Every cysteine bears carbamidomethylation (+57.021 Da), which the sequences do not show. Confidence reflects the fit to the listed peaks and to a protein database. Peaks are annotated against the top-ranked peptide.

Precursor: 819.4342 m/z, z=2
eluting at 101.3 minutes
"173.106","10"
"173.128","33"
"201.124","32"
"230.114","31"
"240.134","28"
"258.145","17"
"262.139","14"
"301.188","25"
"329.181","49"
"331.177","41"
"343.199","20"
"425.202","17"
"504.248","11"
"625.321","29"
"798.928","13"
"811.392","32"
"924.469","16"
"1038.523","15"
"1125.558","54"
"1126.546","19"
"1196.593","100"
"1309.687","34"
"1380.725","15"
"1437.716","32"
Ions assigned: {"y2 +DK": 262.14, "y3 +Y": 425.20, "y5 +SL": 625.32, "y6 +W": 811.39, "y7 +I": 924.47, "y8 +N": 1038.52, "y9 +S": 1125.56, "y10 +A": 1196.59, "y11 +I": 1309.69, "y12 +A": 1380.73, "y13 +G": 1437.72, "b2 +VT": 201.12, "b3 +G": 258.15, "b4 +A": 329.18, "b3-18": 240.13, "a2": 173.13, "a4": 301.19, "internal TGA": 230.11, "internal TGAI": 343.20}
Top hit: VTGAIASNIWSLYDK
How sure: very strong, 99%
Close rivals: -
Chemical formula: C75H116N18O23; Theoretical neutral mass: 1636.8461 Da; Precursor error: +4.7 ppm; Bond coverage: 11 of 14; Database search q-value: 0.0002; Protein: Ragulator complex protein LAMTOR2 homolog (RvY_00603-1, A0A1D1UHE3); Stretches of unproven order: V1-T2, S11-L12, D14-K15

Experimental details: Species listed for the study: Ramazzottius varieornatus and Hypsibius exemplaris. Sample details: material: storage cells; treatment: starved 48 h. The digest was prepared with trypsin. Instrument used: Orbitrap Exploris 480. Fragmentation used: HCD.